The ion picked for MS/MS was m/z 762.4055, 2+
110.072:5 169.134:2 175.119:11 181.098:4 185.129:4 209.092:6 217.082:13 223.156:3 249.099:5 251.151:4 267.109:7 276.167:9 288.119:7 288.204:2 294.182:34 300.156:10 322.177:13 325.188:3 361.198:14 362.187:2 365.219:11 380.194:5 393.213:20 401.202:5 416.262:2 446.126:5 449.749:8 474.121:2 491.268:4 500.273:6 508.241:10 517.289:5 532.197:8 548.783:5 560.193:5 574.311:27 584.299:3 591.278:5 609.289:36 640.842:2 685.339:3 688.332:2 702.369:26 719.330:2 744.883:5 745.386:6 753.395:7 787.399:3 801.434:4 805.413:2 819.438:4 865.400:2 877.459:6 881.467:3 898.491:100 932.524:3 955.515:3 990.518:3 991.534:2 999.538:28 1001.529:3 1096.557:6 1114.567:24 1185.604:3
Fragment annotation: 175.119 (y1 +R), 361.198 (y2 +W), 517.289 (y4 +GV), 574.311 (y5 +G), 702.369 (y6 +Q), 801.434 (y7 +V), 898.491 (y8 +P), 449.749 (y8++), 999.538 (y9 +T), 500.273 (y9++), 1114.567 (y10 +D), 1185.604 (y11 +A), 685.339 (y6-NH3), 881.467 (y8-NH3), 491.268 (y9-H2O++), 1096.557 (y10-H2O), 548.783 (y10-H2O++), 584.299 (y11-H2O++), 640.842 (y12-H2O++), 209.092 (b2-NH3), 322.177 (b3-NH3), 393.213 (b4-NH3), 508.241 (b5-NH3), 609.289 (b6-NH3), 805.413 (b8-NH3), 753.395 (precursor-H2O++), 185.129 (int(LA)), 217.082 (int(DT)), 288.119 (int(ADT)), 300.156 (int(LAD)), 325.188 (int(PVQ)), 401.202 (int(LADT))
Suggested sequence: QPLADTPVQGGVWR
Estimated confidence: confident, 99%
Modifications: none
Elemental formula: C68H106N20O20
Mass error: +4.7 ppm
Backbone bonds with an ion: 10 of 13
Protein: Diphthine methyltransferase (DPH7, Q9BTV6)
Residues: 274-287
Organism: Homo sapiens
Order taken from the database: Q1-L3, G11-V12

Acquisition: Organism of origin: Homo sapiens. Proteins were subjected to digestion with trypsin. Fragmented using HCD.